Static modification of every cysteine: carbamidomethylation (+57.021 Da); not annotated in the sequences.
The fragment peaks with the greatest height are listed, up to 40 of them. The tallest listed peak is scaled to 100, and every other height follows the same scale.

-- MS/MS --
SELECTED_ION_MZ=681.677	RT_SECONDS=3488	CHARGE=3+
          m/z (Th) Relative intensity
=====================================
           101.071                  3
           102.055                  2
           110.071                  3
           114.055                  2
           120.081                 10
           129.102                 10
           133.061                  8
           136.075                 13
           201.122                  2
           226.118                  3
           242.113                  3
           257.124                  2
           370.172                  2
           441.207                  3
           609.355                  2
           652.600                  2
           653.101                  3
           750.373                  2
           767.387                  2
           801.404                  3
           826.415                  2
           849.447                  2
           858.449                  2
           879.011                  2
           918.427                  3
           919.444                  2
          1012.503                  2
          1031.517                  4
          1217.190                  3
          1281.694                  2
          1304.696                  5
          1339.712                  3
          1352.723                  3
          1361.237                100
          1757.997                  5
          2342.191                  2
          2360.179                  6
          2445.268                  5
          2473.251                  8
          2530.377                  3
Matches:
1) [+42.0106]-AQQAADKYLYVDKNFIN	0.99
PTMs: acetylation on the N-terminus | Molecular formula: C93H139N23O29 | Calculated mass: 2042.0109 Da | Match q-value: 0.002 | Protein: Myosin-9 (Myh9, Q8VDD5) | Protein positions: 2-18 | Observed mass: 2042.009 Da | Order not shown by the fragments: A5-Y8, D12-I16
Ion assignments:
136.075 → imm. Y
120.081 → imm. F
133.061 → y1
1031.517 → b9
242.113 → b2
441.207 → b4
101.071 → imm. Q
918.427 → b8
750.373 → y6
1012.503 → y8
370.172 → b3
114.055 → b1
849.447 → y7

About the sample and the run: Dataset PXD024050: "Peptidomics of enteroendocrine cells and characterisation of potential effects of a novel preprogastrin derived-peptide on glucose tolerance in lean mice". The sample material stems from Mus musculus. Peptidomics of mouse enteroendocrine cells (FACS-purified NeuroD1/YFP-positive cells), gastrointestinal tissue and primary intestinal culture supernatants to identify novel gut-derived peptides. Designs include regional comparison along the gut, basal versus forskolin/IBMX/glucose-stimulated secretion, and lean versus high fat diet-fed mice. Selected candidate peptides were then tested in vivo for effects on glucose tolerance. These are peptides measured without any protease digest. The spectra were recorded on Q Exactive.